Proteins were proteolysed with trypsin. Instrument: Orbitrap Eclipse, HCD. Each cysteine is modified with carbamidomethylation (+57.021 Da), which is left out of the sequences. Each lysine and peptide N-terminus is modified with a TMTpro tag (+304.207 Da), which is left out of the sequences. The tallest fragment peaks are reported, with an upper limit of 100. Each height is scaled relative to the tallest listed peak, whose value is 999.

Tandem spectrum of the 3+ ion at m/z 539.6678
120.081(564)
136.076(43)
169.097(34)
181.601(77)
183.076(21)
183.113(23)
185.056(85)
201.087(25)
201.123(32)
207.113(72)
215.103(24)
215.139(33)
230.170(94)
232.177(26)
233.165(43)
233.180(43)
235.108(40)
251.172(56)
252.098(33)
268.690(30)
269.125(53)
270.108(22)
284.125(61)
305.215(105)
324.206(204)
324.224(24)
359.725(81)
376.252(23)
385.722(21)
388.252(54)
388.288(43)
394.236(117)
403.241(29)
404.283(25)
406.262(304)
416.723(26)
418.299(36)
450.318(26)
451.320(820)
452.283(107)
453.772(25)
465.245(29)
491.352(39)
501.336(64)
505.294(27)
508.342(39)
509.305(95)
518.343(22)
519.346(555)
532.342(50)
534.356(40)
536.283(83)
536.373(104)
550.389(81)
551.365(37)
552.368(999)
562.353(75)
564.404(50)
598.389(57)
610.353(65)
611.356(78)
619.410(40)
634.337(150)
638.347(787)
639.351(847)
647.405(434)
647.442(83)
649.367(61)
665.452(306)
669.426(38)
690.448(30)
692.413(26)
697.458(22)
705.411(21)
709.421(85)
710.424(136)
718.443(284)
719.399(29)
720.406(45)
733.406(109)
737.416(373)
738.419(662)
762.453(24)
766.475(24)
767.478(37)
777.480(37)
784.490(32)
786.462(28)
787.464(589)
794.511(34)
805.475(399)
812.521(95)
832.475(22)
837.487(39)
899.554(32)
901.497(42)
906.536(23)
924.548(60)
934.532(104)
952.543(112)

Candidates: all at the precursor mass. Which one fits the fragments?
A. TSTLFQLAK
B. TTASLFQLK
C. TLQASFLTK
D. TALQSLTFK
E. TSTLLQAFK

Answer C: TLQASFLTK.

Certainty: high
Peak annotations:
| m/z | ion |
|---|---|
| 451.320 | y1 |
| 552.368 | y2 |
| 665.452 | y3 |
| 812.521 | y4 |
| 899.554 | y5 |
| 406.262 | b1 |
| 519.346 | b2 |
| 647.405 | b3 |
| 718.443 | b4 |
| 805.475 | b5 |
| 952.543 | b6 |
| 534.356 | y2-H2O |
| 647.442 | y3-H2O |
| 324.224 | y3-H2O^2 |
| 794.511 | y4-H2O |
| 501.336 | b2-H2O |
| 787.464 | b5-H2O |
| 934.532 | b6-H2O |
| 491.352 | a2 |
| 619.410 | a3 |
| 690.448 | a4 |
| 777.480 | a5 |
| 924.548 | a6 |
| 207.113 | int(SF-CO) |
| 215.139 | int(LT) |
| 235.108 | int(SF) |
| 120.081 | imm F |
| 305.215 | tag ion |